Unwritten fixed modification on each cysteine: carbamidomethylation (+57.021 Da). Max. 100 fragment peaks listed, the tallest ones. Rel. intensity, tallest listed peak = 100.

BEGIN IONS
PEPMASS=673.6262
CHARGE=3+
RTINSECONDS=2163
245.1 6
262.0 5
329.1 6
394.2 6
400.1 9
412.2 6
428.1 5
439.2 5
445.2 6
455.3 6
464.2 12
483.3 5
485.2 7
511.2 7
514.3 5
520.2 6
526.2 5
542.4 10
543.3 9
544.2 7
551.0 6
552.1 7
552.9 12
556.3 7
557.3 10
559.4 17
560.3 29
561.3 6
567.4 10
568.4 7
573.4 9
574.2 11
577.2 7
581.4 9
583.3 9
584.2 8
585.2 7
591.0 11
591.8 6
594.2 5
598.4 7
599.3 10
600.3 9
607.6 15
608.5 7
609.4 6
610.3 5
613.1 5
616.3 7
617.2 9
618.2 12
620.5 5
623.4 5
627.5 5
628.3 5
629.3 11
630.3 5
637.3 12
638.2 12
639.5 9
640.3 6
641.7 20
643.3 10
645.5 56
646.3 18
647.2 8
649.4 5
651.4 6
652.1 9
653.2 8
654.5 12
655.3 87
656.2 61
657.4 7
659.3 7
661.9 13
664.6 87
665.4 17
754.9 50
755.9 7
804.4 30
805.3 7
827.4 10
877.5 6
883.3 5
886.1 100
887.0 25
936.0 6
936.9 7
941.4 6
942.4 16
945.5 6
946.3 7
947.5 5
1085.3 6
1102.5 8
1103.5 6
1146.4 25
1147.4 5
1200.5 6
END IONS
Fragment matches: {"526.2": "y8++", "583.3": "y9++", "754.9": "y12++", "804.4": "y13++", "886.1": "y14++", "412.2": "b3", "511.2": "b4", "599.3": "b10++", "664.6": "b11++", "394.2": "b3-H2O"}
Putative peptide: FTYVTELNNDMEM[Oxidation]MHK
Estimated confidence: 40%
Could also be: FTYVTELNNDMEMM[Oxidation]HK, 35%; FTYVTELNNDM[Oxidation]EMMHK, 25%
Positional isomers that this scan does not fully resolve.

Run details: Sample conditions: run type: standard; material: synthetic tryptic peptide pool. Setup: Orbitrap Fusion ETD, CID. Expect fragment mass errors of up to 0.5 m/z. These are synthetic peptides, not a digest.